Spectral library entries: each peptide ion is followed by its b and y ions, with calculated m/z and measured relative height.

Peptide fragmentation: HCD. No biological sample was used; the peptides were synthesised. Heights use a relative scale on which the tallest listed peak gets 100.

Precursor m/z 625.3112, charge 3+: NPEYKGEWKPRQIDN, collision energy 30
133.061 28 y(1)
212.103 16 b(2)
248.088 10 y(2)
341.146 14 b(3)
371.696 10 y(6)++
435.743 7 y(7)++
504.209 6 b(4)
528.783 22 y(8)++
566.775 4 b(9)++
621.815 26 y(10)++
685.862 14 y(11)++
742.384 100 y(6)
757.381 7 b(12)++
767.394 38 y(12)++
813.923 6 b(13)++
818.368 10 b(7)
831.915 30 y(13)++
870.479 6 y(7)
871.436 13 b(14)++
880.442 28 y(14)++
1004.447 4 b(8)
1056.558 3 y(8)
1242.623 3 y(10)

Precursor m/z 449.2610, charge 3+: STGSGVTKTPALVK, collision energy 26
147.113 8 y(1)
189.087 14 b(2)
246.181 5 y(2)
264.181 2 y(5)++
314.705 2 y(6)++
429.276 3 y(8)++
478.811 1 y(9)++
507.321 5 y(10)++
527.355 11 y(5)
550.837 7 y(11)++
579.348 100 y(12)++
628.403 8 y(6)
629.872 21 y(13)++
756.498 4 y(7)
857.545 11 y(8)

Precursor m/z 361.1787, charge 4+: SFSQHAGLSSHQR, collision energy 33
175.119 100 y(1)
220.622 15 y(3)++
235.108 4 b(2)
264.138 7 y(4)++
303.178 23 y(2)
307.654 8 y(5)++
331.506 11 y(9)+++
364.196 3 y(6)++
392.707 7 y(7)++
403.202 2 y(11)+++
428.225 8 y(8)++
440.236 17 y(3)
496.755 10 y(9)++
527.268 17 y(4)
614.300 29 y(5)
727.385 3 y(6)
784.406 18 y(7)
855.443 15 y(8)